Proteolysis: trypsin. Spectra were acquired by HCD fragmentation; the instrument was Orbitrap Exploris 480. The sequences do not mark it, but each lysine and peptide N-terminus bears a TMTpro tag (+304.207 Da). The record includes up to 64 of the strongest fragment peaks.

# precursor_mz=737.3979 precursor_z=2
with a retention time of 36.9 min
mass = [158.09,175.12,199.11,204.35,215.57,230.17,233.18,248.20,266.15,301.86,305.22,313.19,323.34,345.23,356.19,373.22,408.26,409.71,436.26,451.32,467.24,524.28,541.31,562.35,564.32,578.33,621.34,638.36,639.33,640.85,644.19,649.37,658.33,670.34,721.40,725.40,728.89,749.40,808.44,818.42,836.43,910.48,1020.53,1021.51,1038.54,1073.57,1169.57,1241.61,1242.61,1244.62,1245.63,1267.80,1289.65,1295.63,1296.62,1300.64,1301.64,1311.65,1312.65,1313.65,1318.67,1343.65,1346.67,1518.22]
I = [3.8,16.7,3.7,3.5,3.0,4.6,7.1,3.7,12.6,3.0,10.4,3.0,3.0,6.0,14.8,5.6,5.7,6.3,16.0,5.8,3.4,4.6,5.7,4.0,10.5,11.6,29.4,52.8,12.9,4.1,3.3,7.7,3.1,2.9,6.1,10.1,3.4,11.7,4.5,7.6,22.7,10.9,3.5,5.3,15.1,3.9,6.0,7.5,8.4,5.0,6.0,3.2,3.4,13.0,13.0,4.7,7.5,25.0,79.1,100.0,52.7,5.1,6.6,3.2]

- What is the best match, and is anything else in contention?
  MQGQSPPAPTR
Confidence: 99%

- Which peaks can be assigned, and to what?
  175.12 y1
373.22 y3
541.31 y5
638.36 y6
725.40 y7
910.48 y9
1038.54 y10
436.26 b1
564.32 b2
621.34 b3
749.40 b4
836.43 b5
158.09 y1-NH3
356.19 y3-NH3
524.28 y5-NH3
1020.53 y10-H2O
1021.51 y10-NH3
818.42 b5-H2O
408.26 a1
721.40 a4
808.44 a5
728.89 prec-NH3²⁺
266.15 int. PPA
305.22 tag ion

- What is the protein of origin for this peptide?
  Cytoskeleton-associated protein 5 (Ckap5, A2AGT5), residues 812 to 822.

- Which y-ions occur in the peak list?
  y1, y3, y5, y6, y7, y9 and y10.

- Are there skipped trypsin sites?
  Missed sites: 0.

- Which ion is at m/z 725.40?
  The signal at m/z 725.40 corresponds to y7, namely the last 7 residues (SPPAPTR), charge 1+.